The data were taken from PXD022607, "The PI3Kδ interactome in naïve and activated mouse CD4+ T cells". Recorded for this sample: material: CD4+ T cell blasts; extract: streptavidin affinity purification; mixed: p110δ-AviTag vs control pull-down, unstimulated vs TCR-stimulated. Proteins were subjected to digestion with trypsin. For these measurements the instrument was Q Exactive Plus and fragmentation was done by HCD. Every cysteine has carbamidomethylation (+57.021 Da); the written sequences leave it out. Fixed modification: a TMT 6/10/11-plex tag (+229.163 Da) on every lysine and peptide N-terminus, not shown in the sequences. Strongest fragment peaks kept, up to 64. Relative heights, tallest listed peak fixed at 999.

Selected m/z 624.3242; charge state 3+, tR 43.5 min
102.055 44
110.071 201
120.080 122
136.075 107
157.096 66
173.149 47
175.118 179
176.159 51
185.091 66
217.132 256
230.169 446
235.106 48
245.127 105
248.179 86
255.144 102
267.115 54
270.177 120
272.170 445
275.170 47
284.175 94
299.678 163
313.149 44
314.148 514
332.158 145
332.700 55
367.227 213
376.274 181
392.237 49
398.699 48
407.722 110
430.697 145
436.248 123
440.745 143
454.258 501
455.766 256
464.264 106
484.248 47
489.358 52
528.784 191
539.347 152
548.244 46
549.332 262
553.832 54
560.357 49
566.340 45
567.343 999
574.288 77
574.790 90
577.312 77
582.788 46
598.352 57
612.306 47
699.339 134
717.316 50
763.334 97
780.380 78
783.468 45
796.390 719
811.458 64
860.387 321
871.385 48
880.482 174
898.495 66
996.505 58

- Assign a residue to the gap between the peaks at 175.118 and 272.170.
  The step is 97.052; proline (P) has residue mass 97.053 and matches it.

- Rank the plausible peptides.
  HSLPFSLPSQM(ox)EPR (prob. 0.99)

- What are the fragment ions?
  y1+ at 175.12 | y2+ at 272.17 | y4+ at 548.24 | y6+ at 763.33 | y7+ at 860.39 | y7++ at 430.70 | b1+ at 367.23 | b2+ at 454.26 | b3+ at 567.34 | b3++ at 284.18 | b4++ at 332.70 | b5+ at 811.46 | b6+ at 898.50 | y2-NH3+ at 255.14 | y4-CH4SO+ at 484.25 | y5-CH4SO+ at 612.31 | y6-CH4SO+ at 699.34 | y7-CH4SO+ at 796.39 | y7-CH4SO++ at 398.70 | y9-CH4SO+ at 996.51 | b2-H2O+ at 436.25 | b3-H2O+ at 549.33 | b3-H2O++ at 275.17 | b6-H2O+ at 880.48 | b6-H2O++ at 440.75 | a3+ at 539.35 | a5+ at 783.47 | int(PS-CO) at 157.10 | int(PS) at 185.09 | int(PF-CO) at 217.13 | int(FS) at 235.11 | int(PF) at 245.13 | int(PSQ) at 313.15 | int(PFS-H2O) at 314.15 | int(PFS) at 332.16 | imm. E at 102.06 | imm. H at 110.07 | imm. F at 120.08 | intact tag at 230.17